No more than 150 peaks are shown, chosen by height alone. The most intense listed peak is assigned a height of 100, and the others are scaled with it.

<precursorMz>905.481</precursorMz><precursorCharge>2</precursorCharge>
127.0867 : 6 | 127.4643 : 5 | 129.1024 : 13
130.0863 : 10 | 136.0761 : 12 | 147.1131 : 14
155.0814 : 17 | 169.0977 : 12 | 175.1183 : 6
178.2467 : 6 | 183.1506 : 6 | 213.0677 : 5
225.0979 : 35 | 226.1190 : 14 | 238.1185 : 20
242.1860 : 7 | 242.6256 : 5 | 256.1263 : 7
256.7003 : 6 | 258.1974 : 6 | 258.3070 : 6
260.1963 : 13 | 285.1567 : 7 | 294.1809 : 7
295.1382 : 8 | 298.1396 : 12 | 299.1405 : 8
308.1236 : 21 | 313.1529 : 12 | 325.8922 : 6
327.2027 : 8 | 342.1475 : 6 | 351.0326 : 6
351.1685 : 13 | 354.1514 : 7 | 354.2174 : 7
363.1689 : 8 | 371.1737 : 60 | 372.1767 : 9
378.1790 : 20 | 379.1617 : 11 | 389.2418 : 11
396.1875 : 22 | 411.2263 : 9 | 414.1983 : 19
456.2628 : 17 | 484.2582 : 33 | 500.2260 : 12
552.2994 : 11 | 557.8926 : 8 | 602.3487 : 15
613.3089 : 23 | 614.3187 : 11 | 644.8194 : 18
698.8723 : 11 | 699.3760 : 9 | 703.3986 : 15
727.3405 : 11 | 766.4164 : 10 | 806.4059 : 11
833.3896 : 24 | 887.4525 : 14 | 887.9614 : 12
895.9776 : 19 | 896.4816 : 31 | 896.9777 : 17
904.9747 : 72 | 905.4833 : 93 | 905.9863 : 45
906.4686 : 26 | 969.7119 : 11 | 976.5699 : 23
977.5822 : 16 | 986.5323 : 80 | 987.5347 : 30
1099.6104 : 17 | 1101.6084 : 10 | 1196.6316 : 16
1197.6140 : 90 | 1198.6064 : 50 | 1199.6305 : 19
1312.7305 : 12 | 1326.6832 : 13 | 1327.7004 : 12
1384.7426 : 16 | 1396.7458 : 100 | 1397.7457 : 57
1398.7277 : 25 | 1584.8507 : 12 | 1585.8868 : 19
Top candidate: GPASTPAELPWTNIDLK (99%)
Modifications: none | Species: Mus musculus | Residues the ladder does not order: G1-P2, P6-E8, P10-W11, N13-D15
Explained peaks:
127.0867  a2
129.1024  y1-H2O
130.0863  y1-NH3
147.1131  y1
155.0814  b2
226.1190  b3
242.1860  y2-H2O
260.1963  y2
285.1567  a4
295.1382  b4-H2O
298.1396  internal PAE
313.1529  b4
396.1875  b5-H2O
411.2263  internal PAEL
414.1983  b5
602.3487  y5
698.8723  y12++
699.3760  y12++ isotope
703.3986  y6
727.3405  internal PWTNID
806.4059  b9-H2O
986.5323  y8
987.5347  y8 isotope
1099.6104  y9
1396.7458  y12
1397.7457  y12 isotope
Probable co-eluting peptide: HSQFIGYPITLYLEK, charge 2, m/z 904.99; its peaks: b2 225.0979, y3 389.2418, b4 500.2260, y4 552.2994, b5 613.3089, b7 833.3896, y8 976.5699

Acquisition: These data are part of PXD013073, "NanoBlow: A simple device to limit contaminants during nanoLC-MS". Derived from Mus musculus. Experimental condition: material: brain tryptic digest; dose: 100 ng peptide injected. Cleaved with trypsin. The measurements used Q Exactive as the mass spectrometer and HCD for fragmentation.